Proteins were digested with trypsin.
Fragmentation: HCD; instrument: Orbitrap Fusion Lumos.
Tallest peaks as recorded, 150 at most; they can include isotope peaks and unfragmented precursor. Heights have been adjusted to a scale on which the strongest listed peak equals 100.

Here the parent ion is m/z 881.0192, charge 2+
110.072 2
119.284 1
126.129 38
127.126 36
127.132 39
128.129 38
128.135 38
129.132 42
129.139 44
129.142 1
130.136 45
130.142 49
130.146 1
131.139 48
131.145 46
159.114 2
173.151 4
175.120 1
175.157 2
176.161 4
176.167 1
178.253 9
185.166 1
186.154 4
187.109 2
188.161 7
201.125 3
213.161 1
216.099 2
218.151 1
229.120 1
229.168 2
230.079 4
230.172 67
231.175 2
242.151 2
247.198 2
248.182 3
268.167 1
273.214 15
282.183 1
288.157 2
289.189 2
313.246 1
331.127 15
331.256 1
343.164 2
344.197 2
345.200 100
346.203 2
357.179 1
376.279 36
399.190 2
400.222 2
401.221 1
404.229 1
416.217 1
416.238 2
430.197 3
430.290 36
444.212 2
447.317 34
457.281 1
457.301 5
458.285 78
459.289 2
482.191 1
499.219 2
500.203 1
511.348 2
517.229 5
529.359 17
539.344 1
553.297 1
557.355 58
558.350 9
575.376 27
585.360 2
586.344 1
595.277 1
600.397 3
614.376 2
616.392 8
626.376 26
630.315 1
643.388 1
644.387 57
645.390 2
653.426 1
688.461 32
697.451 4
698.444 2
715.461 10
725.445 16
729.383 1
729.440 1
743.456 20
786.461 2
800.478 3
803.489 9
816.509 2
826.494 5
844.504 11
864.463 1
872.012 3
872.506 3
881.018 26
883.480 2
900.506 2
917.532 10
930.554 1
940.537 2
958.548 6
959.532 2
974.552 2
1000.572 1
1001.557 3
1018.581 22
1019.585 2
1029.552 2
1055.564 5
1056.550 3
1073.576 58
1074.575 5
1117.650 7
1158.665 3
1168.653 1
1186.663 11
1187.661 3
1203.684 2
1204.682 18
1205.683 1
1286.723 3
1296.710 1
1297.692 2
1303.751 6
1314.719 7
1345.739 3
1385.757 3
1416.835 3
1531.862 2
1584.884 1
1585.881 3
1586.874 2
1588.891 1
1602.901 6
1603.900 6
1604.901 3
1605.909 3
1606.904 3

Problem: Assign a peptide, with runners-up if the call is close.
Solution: (tmt)-DLVSVTNDIQAK(tmt)
Conf.: 99%

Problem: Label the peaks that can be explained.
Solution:
m/z 376.28: y1
m/z 447.32: y2
m/z 575.38: y3
m/z 688.46: y4
m/z 803.49: y5
m/z 917.53: y6
m/z 1018.58: y7
m/z 1117.65: y8
m/z 1204.68: y9
m/z 1303.75: y10
m/z 1416.84: y11
m/z 345.20: b1
m/z 458.29: b2
m/z 557.36: b3
m/z 644.39: b4
m/z 743.46: b5
m/z 844.50: b6
m/z 958.55: b7
m/z 1073.58: b8
m/z 1186.66: b9
m/z 1314.72: b10
m/z 1385.76: b11
m/z 558.35: y3-17
m/z 786.46: y5-17
m/z 900.51: y6-17
m/z 1000.57: y7-18
m/z 1001.56: y7-17
m/z 1286.72: y10-17
m/z 539.34: b3-18
m/z 626.38: b4-18
m/z 725.45: b5-18
m/z 826.49: b6-18
m/z 940.54: b7-18
m/z 1055.56: b8-18
m/z 1056.55: b8-17
m/z 1168.65: b9-18
m/z 1296.71: b10-18
m/z 1297.69: b10-17
m/z 430.29: a2
m/z 529.36: a3
m/z 616.39: a4
m/z 715.46: a5
m/z 816.51: a6
m/z 930.55: a7
m/z 1158.67: a9
m/z 872.01: precursor-18(2+)
m/z 881.02: precursor(2+)
m/z 159.11: internal-VS-28
m/z 185.17: internal-LV-28
m/z 187.11: internal-VS
m/z 201.13: internal-VT
m/z 213.16: internal-LV
m/z 216.10: internal-TN
m/z 229.12: internal-DI
m/z 230.08: internal-ND
m/z 242.15: internal-IQ
m/z 288.16: internal-SVT
m/z 331.13: internal-TND
m/z 343.16: internal-NDI
m/z 357.18: internal-DIQ
m/z 430.20: internal-VTND
m/z 444.21: internal-TNDI
m/z 230.17: tag ion
m/z 126.13: tag reporter
m/z 127.13: tag reporter
m/z 127.13: tag reporter
m/z 128.13: tag reporter
m/z 128.14: tag reporter
m/z 129.13: tag reporter
m/z 129.14: tag reporter
m/z 129.14: tag reporter
m/z 130.14: tag reporter
m/z 130.14: tag reporter
m/z 130.15: tag reporter
m/z 131.14: tag reporter
m/z 131.15: tag reporter
m/z 231.18: tag ion iso1
m/z 346.20: b1 iso1
m/z 459.29: b2 iso1
m/z 645.39: b4 iso1
m/z 872.51: precursor-18(2+) iso1
m/z 1019.59: y7 iso1
m/z 1074.58: b8 iso1
m/z 1187.66: b9 iso1
m/z 1205.68: y9 iso1

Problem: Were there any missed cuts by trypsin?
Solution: Missed sites: 0.

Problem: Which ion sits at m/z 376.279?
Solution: It is y1 at m/z 376.279: the last residue (K), charge 1+.